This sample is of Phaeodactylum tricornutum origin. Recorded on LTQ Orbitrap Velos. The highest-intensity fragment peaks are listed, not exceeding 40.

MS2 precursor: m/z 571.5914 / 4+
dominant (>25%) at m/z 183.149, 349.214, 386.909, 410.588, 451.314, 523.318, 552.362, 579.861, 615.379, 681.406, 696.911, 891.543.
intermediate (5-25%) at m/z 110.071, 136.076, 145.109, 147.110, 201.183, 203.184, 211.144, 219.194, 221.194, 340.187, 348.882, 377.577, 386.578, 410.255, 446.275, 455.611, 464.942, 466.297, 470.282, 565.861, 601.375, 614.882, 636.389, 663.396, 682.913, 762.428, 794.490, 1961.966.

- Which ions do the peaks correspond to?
  b6^3 410.588; b6^2 615.379; b4^3 349.214; b7^2 696.911; b5^3 386.909; y3 681.406; y2 552.362; y1 451.314; b5^2 579.861; int PI-CO 183.149; y5 891.543; b4^2 523.318; b7^3 464.942; H immonium 110.071; Y immonium 136.076; y3-H2O 663.396; y4 794.490; y5^2 446.275; b3^2 466.297; int PI 211.144; int PIE 340.187

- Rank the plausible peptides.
  (itraq8)-GK(itraq8)HNLAYPIETK(itraq8)
How sure: 99%

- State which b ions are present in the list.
  b3, b4, b5, b6 and b7.